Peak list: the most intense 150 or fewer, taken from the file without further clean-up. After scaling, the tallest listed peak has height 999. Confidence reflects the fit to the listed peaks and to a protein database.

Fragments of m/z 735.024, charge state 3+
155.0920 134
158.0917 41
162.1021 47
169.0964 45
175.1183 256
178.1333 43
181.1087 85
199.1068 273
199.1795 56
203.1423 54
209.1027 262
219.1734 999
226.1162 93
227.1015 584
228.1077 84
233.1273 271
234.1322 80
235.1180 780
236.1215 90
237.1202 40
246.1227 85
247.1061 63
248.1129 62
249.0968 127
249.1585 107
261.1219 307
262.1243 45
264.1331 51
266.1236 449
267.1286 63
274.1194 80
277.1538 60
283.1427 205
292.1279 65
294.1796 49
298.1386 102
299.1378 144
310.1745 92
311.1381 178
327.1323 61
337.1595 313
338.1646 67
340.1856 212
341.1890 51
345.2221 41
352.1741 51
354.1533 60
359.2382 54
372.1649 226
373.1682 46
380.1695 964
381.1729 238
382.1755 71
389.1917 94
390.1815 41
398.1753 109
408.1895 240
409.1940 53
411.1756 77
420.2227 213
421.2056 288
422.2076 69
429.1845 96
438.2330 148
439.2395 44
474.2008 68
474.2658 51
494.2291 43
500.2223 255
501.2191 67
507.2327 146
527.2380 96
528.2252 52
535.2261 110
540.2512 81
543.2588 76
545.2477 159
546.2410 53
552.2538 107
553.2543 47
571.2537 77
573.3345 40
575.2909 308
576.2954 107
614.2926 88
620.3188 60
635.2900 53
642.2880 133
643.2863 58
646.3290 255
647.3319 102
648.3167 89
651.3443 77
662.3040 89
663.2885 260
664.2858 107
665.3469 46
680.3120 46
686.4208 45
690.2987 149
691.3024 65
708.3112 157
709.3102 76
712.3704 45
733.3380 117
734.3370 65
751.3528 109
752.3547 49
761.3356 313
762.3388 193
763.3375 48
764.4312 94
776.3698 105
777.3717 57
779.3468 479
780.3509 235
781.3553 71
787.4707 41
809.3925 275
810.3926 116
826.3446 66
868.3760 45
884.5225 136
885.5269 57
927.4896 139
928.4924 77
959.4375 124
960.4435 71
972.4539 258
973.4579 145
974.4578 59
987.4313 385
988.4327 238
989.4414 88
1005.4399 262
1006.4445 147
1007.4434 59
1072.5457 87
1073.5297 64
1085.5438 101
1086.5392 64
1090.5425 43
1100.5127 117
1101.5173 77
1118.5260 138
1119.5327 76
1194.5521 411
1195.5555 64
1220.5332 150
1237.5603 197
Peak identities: 310.1745 -> y2 +YK, 438.2330 -> y3 +Q, 575.2909 -> y4 +H, 646.3290 -> y5 +A, 809.3925 -> y6 +Y, 972.4539 -> y7 +Y, 1085.5438 -> y8 +L, 235.1180 -> b2 +HP, 545.2477 -> b4 +YF, 708.3112 -> b5 +Y, 779.3468 -> b6 +A, 390.1815 -> b6++, 1005.4399 -> b8 +PE, 1118.5260 -> b9 +L, 420.2227 -> y3-H2O, 421.2056 -> y3-NH3, 380.1695 -> b3-H2O, 527.2380 -> b4-H2O, 690.2987 -> b5-H2O, 761.3356 -> b6-H2O, 987.4313 -> b8-H2O, 1100.5127 -> b9-H2O, 680.3120 -> a5, 751.3528 -> a6, 298.1386 -> internal APE, 337.1595 -> internal AHQ, 340.1856 -> internal PEL, 372.1649 -> internal YAH, 382.1755 -> internal FYA, 408.1895 -> internal PYF, 429.1845 -> internal HQY, 474.2008 -> internal YFY, 500.2223 -> internal YAHQ, 535.2261 -> internal YYAH, 571.2537 -> internal PYFY, 642.2880 -> internal PYFYA, 236.1215 -> b2 iso1, 338.1646 -> internal AHQ iso1, 341.1890 -> internal PEL iso1, 373.1682 -> internal YAH iso1, 381.1729 -> b3-H2O iso1, 409.1940 -> internal PYF iso1, 422.2076 -> y3-NH3 iso1, 439.2395 -> y3 iso1, 576.2954 -> y4 iso1, 643.2863 -> internal PYFYA iso1, 647.3319 -> y5 iso1, 691.3024 -> b5-H2O iso1, 709.3102 -> b5 iso1, 752.3547 -> a6 iso1, 762.3388 -> b6-H2O iso1, 763.3375 -> b6-H2O iso2, 780.3509 -> b6 iso1, 781.3553 -> b6 iso2, 810.3926 -> y6 iso1, 973.4579 -> y7 iso1, 974.4578 -> y7 iso2, 988.4327 -> b8-H2O iso1, 989.4414 -> b8-H2O iso2, 1006.4445 -> b8 iso1, 1007.4434 -> b8 iso2, 1086.5392 -> y8 iso1, 1101.5173 -> b9-H2O iso1, 1119.5327 -> b9 iso1
Call: HPYFYAPELLYYAHQYK - 99%
PTMs: none
Chemical formula: C110H143N23O26
Theoretical neutral mass: 2202.0575 Da
Matched intensity: 52%
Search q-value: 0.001
From protein: Albumin (ALB, A0A6I9IHM8)
Location: 169-185
Species: Vicugna pacos

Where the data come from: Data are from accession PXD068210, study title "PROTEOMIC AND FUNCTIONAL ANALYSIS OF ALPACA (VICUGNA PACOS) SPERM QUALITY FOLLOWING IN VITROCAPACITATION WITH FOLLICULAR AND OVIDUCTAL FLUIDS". The sample was obtained from Vicugna pacos. Digestion of the proteins employed trypsin. MS instrument: Q Exactive | fragmentation: HCD.